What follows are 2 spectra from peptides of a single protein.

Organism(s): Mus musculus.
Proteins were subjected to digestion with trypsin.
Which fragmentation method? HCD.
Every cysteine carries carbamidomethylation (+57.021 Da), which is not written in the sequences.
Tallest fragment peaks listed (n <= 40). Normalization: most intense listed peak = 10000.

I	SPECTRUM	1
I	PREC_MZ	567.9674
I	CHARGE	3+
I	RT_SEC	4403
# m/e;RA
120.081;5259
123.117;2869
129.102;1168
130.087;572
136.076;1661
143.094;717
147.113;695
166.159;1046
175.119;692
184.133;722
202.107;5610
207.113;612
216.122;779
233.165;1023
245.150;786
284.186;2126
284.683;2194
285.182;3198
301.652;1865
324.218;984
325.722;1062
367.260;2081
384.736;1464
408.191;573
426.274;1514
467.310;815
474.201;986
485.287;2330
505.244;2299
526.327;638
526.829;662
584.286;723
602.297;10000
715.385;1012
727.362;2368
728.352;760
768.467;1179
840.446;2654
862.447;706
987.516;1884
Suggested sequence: KDPELSGIFLPPCTK, very high, 99%
Fragment assignments: 120.081 -> imm F, 129.102 -> y1-H2O, 130.087 -> y1-NH3, 147.113 -> y1, 301.652 -> y5++, 408.191 -> y3, 505.244 -> y4, 584.286 -> y5-H2O, 602.297 -> y5, 715.385 -> y6, 727.362 -> b7, 840.446 -> b8, 862.447 -> y7, 987.516 -> b9

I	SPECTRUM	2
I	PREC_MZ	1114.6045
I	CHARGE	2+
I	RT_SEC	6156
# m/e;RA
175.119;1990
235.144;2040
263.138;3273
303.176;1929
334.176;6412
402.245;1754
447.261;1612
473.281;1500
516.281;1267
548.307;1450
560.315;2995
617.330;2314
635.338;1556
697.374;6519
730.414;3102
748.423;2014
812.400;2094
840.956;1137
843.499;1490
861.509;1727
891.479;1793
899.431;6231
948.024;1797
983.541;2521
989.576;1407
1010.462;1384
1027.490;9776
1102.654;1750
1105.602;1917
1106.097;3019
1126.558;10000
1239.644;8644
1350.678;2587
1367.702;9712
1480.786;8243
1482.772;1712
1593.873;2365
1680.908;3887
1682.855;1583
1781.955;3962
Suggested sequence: YVALTSLLQLVQSDHSAVQR, very high, 99%
Fragment assignments: 175.119 -> y1, 235.144 -> a2, 263.138 -> b2, 303.176 -> y2, 334.176 -> b3, 402.245 -> y3, 447.261 -> b4, 473.281 -> y4, 548.307 -> b5, 560.315 -> y5, 617.330 -> b6-H2O, 635.338 -> b6, 697.374 -> y6, 730.414 -> b7-H2O, 748.423 -> b7, 812.400 -> y7, 840.956 -> y15++, 843.499 -> b8-H2O, 861.509 -> b8, 891.479 -> y16++, 899.431 -> y8, 948.024 -> y17++, 983.541 -> y18++, 989.576 -> b9, 1010.462 -> y9-NH3, 1027.490 -> y9, 1102.654 -> b10, 1105.602 -> parent-H2O++, 1106.097 -> parent-NH3++, 1126.558 -> y10, 1239.644 -> y11, 1350.678 -> y12-NH3, 1367.702 -> y12, 1480.786 -> y13, 1593.873 -> y14, 1680.908 -> y15, 1781.955 -> y16

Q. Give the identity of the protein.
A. AP-1 complex subunit gamma-like 2 (Ap1g2, O88512).

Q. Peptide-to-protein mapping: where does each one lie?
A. KDPELSGIFLPPCTK (168-182), YVALTSLLQLVQSDHSAVQR (327-346).

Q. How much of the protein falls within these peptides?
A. 35 of the 791 residues, or 4%.